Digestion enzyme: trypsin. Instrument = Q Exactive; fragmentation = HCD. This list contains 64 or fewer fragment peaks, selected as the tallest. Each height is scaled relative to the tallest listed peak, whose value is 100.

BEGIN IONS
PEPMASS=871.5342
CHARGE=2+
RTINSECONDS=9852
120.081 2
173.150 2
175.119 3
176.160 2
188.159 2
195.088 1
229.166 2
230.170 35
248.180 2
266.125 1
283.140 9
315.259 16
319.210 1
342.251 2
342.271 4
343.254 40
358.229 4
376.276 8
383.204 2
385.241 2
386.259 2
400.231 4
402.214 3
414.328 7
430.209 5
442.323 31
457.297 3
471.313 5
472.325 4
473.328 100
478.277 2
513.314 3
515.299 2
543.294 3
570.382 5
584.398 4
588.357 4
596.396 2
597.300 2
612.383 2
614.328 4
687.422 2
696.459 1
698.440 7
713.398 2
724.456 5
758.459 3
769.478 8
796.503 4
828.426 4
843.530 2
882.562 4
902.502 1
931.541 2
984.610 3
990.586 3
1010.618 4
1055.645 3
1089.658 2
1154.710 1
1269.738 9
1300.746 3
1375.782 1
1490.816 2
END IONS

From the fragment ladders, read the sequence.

Given a precursor m/z of 871.5342 and a charge of 2+, the neutral mass equals 1741.054 Da.

In the y series, reading runs from the C-terminus and begins at water plus a proton (19.018):
y1 376.276: +357.258 = K(+229.16)
y2 473.328: +97.052 = P
y3 588.357: +115.029 = D
y4 687.422: +99.065 = V
y5 758.459: +71.037 = A
y? 1300.746: +542.287 = a gap (residues unknown)
Mass difference, last y ion to MH+: 441.32 = possibly L/I + V, after taking off the terminal +229.16 (order not shown)

b ladder as read from the N-terminus, with a proton (1.007) as the base:
b1 343.254: +342.247 = L/I with the terminal +229.16
b2 442.323: +99.069 = V
b4 596.396: +154.073 = possibly G + P (order not shown)
b5 724.456: +128.060 = Q
b7 984.610: +260.154 = possibly F + L/I (order not shown)
b8 1055.645: +71.035 = A
b9 1154.710: +99.065 = V
b10 1269.738: +115.028 = D
From the last b ion to the whole peptide (MH+, less water): 454.31 = possibly K(+229.16) + P (order not shown)

That gives [+229.1629]-LV{154.073}Q{260.154}AVDPK[+229.1629]; these steps do not settle the rest. Read L as L or I.

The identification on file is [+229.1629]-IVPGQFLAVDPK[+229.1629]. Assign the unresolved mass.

The gap of 154.073 is PG, calculated 154.074.
The gap of 260.154 is FL, calculated 260.152.
Total: 1741.054 Da calculated, 1741.054 Da from the precursor.

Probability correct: 0.99
Marked peaks: 473.33: y2, 343.25: b1, 230.17: cleaved tag, 442.32: b2, 315.26: a1, 283.14: int(PGQ), 1269.74: b10, 376.28: y1, 414.33: a2, 724.46: b5, 430.21: int(PGQF), 588.36: y3, 614.33: int(PGQFLA), 1300.75: y10, 984.61: b7, 1055.65: b8, 543.29: int(PGQFL), 758.46: y5, 596.40: b4, 687.42: y4, 120.08: F immonium, 696.46: a5, 1154.71: b9